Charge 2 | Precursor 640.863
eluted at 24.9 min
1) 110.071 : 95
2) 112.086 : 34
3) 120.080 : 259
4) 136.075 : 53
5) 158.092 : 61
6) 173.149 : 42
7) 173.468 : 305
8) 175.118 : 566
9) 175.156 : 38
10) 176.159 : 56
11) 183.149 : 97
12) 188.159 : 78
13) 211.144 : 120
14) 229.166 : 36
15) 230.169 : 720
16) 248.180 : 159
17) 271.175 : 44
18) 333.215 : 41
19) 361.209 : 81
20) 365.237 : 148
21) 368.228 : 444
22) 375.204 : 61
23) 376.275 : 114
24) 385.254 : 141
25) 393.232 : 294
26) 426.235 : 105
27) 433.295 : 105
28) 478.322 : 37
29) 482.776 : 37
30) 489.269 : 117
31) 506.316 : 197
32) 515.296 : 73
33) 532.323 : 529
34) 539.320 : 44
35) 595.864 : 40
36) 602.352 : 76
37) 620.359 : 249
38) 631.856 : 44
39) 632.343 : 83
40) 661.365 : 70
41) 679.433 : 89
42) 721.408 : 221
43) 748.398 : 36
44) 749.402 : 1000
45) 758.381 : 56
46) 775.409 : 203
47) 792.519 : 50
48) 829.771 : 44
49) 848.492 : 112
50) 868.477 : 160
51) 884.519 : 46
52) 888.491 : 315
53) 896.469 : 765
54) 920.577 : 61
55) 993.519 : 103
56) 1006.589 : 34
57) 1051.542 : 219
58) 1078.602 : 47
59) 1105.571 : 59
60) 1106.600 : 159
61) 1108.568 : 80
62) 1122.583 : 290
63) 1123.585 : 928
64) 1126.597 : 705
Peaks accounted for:
| m/z | ion |
|---|---|
| 175.118 | y1 +R |
| 385.254 | y3 +PI |
| 532.323 | y4 +F |
| 661.365 | y5 +E |
| 775.409 | y6 +N |
| 888.491 | y7 +I |
| 393.232 | b1 +(+229.16)-Y |
| 506.316 | b2 +I |
| 620.359 | b3 +N |
| 749.402 | b4 +E |
| 896.469 | b5 +F |
| 993.519 | b6 +P |
| 1106.600 | b7 +I |
| 158.092 | y1-NH3 |
| 271.175 | y2-NH3 |
| 368.228 | y3-NH3 |
| 515.296 | y4-NH3 |
| 758.381 | y6-NH3 |
| 602.352 | b3-H2O |
| 365.237 | a1 |
| 478.322 | a2 |
| 721.408 | a4 |
| 868.477 | a5 |
| 631.856 | parent-H2O++ |
| 632.343 | parent-NH3++ |
| 183.149 | internal PI-CO |
| 211.144 | internal PI |
| 112.086 | immonium R-NH3 |
| 120.080 | immonium F |
| 136.075 | immonium Y |
| 230.169 | whole tag |
Possible sequences:
1) (+229.16)-YINEFPIR 0.99
Modifications: a TMT 6/10/11-plex tag on the N-terminus
Theoretical neutral mass: 1279.7128 Da
Explained intensity: 63%
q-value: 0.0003
Protein match: Zn(2)-C6 fungal-type domain-containing protein (CTHT_0050850, G0SD53)
Neutral mass: 1279.711 Da
Order not fixed by the main ion series: none

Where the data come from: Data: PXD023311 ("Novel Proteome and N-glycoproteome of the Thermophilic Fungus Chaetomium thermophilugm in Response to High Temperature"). Source species: Thermochaetoides thermophila. Sample conditions: strain: CGMCC 3.17990; material: mycelium; medium: CCM medium; time: 3 days growth; temperature: 30, 50 and 55 °C mixed in one TMT set; fraction: 13. The enzyme used for digestion was trypsin. The spectra come from Q Exactive Plus, and fragmentation was by HCD.